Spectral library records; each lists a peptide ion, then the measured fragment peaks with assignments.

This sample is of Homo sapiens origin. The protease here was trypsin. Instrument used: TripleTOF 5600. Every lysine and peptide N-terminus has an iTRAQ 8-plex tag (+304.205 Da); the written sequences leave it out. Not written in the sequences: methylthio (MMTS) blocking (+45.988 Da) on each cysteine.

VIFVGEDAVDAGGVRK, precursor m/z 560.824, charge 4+
(1477.790 8) [b12+]  (891.594 9)  (891.565 4) [y6+]  (830.477 4)  (820.519 6) [b5+]  (816.460 8)  (772.453 4)  (766.420 7)
(763.497 6) [b4+]  (748.476 7)  (748.409 4)  (723.388 5)  (665.838 6)  (664.425 11) [b3+]  (651.438 7)  (646.366 5) [y10++]
(630.370 13)  (602.379 5)  (569.791 5)  (566.317 6)  (553.341 5) [y8++]  (550.380 9)  (549.349 7)  (518.357 11)
(517.366 57) [b2+]  (516.368 5)  (503.810 6) [y7++]  (489.364 6) [a2+]  (485.266 5)  (451.315 70) [y1+]  (433.275 5)  (418.301 11)
(413.185 9)  (404.281 100) [b1+]  (403.273 7)  (385.177 5)  (376.286 10) [a1+]  (374.225 6)  (323.223 5)  (305.212 21) [cleaved tag]
(304.216 9) [y2++]  (271.175 5)  (227.099 5)  (219.198 24)  (215.126 9)  (205.190 11)  (203.187 17)  (201.184 37)
(199.072 5)  (187.076 10)  (175.122 6)  (171.077 6)  (166.101 5)  (165.115 5)  (163.108 5)  (160.099 7)
(159.092 19)  (158.097 6)  (147.111 16)  (145.107 20)  (143.103 18)  (141.094 11)  (136.076 8)  (110.072 10)
Confidence: very strong